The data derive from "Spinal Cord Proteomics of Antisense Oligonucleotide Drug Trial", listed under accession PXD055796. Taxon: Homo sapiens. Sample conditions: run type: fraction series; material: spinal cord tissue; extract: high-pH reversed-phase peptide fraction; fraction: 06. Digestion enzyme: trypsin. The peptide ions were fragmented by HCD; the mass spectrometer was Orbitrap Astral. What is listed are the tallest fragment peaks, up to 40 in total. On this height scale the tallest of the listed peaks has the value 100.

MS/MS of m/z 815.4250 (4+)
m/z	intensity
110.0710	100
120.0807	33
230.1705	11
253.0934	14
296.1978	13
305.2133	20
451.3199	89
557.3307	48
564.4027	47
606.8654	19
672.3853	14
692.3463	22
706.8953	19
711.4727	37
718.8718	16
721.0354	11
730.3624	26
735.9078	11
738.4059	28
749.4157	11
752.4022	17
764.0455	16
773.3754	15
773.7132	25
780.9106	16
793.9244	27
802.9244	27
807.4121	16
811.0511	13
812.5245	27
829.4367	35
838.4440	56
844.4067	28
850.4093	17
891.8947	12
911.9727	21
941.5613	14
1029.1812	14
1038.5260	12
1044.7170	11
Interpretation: [TMTpro]-LVRPEVDVMC[Carbamidomethyl]TAFHDNEETFLK[TMTpro]
Estimated confidence: confident
Modifications: a TMTpro tag on the N-terminus, carbamidomethylation on C10 and a TMTpro tag on K22 | Chemical formula: C132[13C]14H230N32[15N]4O43S2 | Calculated monoisotopic mass: 3257.6710 Da | Precursor error: -0.0 ppm | Cleavages seen: 14 of 21 | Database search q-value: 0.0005 | Precursor neutral mass: 3257.671 Da | Order taken from the database: L1-D7, H14-D15
Fragment ions:
m/z 110.0710: immonium H
m/z 120.0807: immonium F
m/z 253.0934: int(HD)
m/z 305.2133: cleaved tag
m/z 451.3199: y1
m/z 557.3307: b7(2+)
m/z 564.4027: y2
m/z 606.8654: b8(2+)
m/z 672.3853: b9(2+)
m/z 692.3463: b15(3+)
m/z 711.4727: y3
m/z 718.8718: y9(2+)
m/z 730.3624: b16(3+)
m/z 752.4022: b10(2+)
m/z 773.3754: b17(3+)
m/z 773.7132: b17(3+) isotope
m/z 793.9244: b11-18(2+)
m/z 802.9244: b11(2+)
m/z 812.5245: y4
m/z 829.4367: b12-18(2+)
m/z 838.4440: b12(2+)
m/z 911.9727: b13(2+)
m/z 941.5613: y5